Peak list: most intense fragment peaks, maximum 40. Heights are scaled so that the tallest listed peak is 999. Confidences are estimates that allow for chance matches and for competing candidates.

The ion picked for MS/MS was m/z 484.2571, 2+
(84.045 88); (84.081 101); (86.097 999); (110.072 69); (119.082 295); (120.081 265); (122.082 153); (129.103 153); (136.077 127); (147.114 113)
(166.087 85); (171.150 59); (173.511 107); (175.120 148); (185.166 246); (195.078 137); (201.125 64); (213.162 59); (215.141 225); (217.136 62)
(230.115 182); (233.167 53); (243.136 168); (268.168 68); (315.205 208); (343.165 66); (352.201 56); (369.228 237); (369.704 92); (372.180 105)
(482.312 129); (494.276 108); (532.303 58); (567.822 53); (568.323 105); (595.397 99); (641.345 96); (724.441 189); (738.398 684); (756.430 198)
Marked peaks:
ion	m/z
y1 +R	175.12
y4 +FTA	494.28
y5 +F	641.35
y6 +P	738.40
y6++	369.70
b2 +TQ	230.12
imm Q-NH3	84.05
imm F	120.08
Candidate sequences:
  TQPFFTAR 98%
Formula: C45H66N12O12
Monoisotopic mass: 966.4923 Da
Precursor error: +7.6 ppm
Observed mass: 966.500 Da
Order not fixed by the main ion series: T1-Q2, F5-A7

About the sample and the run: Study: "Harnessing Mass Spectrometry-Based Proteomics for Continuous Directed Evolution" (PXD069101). The sample analysed here came from Saccharomyces cerevisiae. Yeast OrthoRep populations carrying the Arabidopsis methionine synthases AtMS1 or AtMS2 were continuously evolved under rising selenomethionine in methionine-free medium. Label-free untargeted proteomics compared evolved with unevolved (starter) populations of each enzyme to assess target enzyme abundance and host methionine metabolic adaptation. Sample details: method: nano C18 LC, Orbitrap Fusion DDA, label-free. Digestion protease: trypsin. Fragmented by HCD.